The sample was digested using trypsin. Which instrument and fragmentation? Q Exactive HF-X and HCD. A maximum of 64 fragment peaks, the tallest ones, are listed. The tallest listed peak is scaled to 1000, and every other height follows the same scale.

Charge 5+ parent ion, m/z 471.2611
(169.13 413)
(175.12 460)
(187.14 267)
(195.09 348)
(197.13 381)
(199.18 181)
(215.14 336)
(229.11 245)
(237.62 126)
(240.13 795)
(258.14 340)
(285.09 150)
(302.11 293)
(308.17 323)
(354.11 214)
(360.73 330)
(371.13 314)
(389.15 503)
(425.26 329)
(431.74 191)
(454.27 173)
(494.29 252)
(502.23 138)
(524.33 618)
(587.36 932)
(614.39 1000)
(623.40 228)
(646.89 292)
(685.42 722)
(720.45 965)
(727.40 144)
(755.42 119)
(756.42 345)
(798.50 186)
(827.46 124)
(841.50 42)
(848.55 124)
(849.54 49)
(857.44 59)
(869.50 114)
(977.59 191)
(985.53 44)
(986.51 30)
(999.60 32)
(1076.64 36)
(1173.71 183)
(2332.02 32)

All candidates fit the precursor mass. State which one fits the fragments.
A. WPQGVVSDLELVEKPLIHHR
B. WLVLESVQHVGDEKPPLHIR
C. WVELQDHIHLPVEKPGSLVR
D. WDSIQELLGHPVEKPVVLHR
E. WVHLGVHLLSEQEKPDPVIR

D, that is, WDSIQELLGHPVEKPVVLHR. The counts of b and y ions that match are 1 for A, 3 for B, 1 for C, 13 for D and 1 for E.

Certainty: 99%
Assigned peaks: [(169.13, "int PV-CO"), (175.12, "y1"), (195.09, "int GH"), (197.13, "int PV"), (240.13, "int EK-H2O"), (258.14, "int EK"), (302.11, "b2"), (308.17, "int LGH"), (360.73, "y6(2+)"), (371.13, "b3-H2O"), (389.15, "b3"), (425.26, "y3"), (454.27, "int PVEK"), (502.23, "b4"), (524.33, "y4"), (587.36, "y10(2+)"), (623.40, "y5"), (646.89, "y11-H2O(2+)"), (720.45, "y6"), (848.55, "y7"), (977.59, "y8"), (1173.71, "y10")]